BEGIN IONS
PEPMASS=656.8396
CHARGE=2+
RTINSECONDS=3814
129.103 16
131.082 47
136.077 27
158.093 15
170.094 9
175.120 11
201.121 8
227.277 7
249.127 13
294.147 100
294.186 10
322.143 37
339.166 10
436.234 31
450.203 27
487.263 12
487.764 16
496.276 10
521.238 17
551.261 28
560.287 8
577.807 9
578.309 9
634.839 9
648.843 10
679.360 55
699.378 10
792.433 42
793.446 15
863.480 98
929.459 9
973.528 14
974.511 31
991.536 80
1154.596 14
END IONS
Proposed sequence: [Carbamidomethyl]-TYQAIKDFNR, more likely than not
Measured neutral mass: 1311.665 Da
Ion assignments:
| m/z | ion |
|---|---|
| 175.120 | y1 |
| 436.234 | y3 |
| 551.261 | y4 |
| 679.360 | y5 |
| 792.433 | y6 |
| 863.480 | y7 |
| 991.536 | y8 |
| 496.276 | y8 2+ |
| 1154.596 | y9 |
| 577.807 | y9 2+ |
| 322.143 | b2 |
| 450.203 | b3 |
| 521.238 | b4 |
| 158.093 | y1-NH3 |
| 973.528 | y8-H2O |
| 974.511 | y8-NH3 |
| 487.263 | y8-H2O 2+ |
| 487.764 | y8-NH3 2+ |
| 131.082 | a1 |
| 294.147 | a2 |
| 136.077 | Imm-Y |
| 578.309 | y9 2+ iso1 |

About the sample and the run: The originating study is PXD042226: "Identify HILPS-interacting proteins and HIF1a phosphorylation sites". The specimen is from Homo sapiens. The sample: material: RNA pull-down eluate; treatment: bait: biotinylated antisense HILPS RNA (control). Digested with trypsin. Fragmentation: HCD; instrument: Q Exactive.